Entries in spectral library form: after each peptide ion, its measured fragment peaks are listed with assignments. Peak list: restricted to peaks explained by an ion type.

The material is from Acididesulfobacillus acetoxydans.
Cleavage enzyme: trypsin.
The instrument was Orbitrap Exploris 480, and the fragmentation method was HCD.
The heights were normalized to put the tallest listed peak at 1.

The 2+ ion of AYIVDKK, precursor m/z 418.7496
129.103 Th, 0.54 = y1-H2O
136.076 Th, 1.00 = Imm-Y
147.114 Th, 0.10 = y1
207.114 Th, 0.93 = a2
235.109 Th, 0.35 = b2
244.130 Th, 0.17 = internal DK
275.209 Th, 0.36 = y2
383.229 Th, 0.08 = y6^2
390.236 Th, 0.21 = y3
489.306 Th, 0.46 = y4
602.390 Th, 0.82 = y5
765.453 Th, 0.14 = y6
Conf.: near certain, 99%

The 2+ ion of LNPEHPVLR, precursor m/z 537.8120
102.056 Th, 0.11 = Imm-E
110.072 Th, 0.16 = Imm-H
175.120 Th, 0.12 = y1
211.108 Th, 0.12 = b2-NH3
227.103 Th, 0.09 = internal PE
228.135 Th, 0.19 = b2
311.198 Th, 0.26 = y5^2
364.164 Th, 0.10 = internal PEH
424.245 Th, 1.00 = y7^2
481.269 Th, 0.17 = y8^2
484.327 Th, 0.54 = y4
529.296 Th, 0.11 = precursor-NH3^2
621.385 Th, 0.45 = y5
750.434 Th, 0.09 = y6
830.454 Th, 0.10 = y7-NH3
847.482 Th, 0.86 = y7
Conf.: near certain, 99%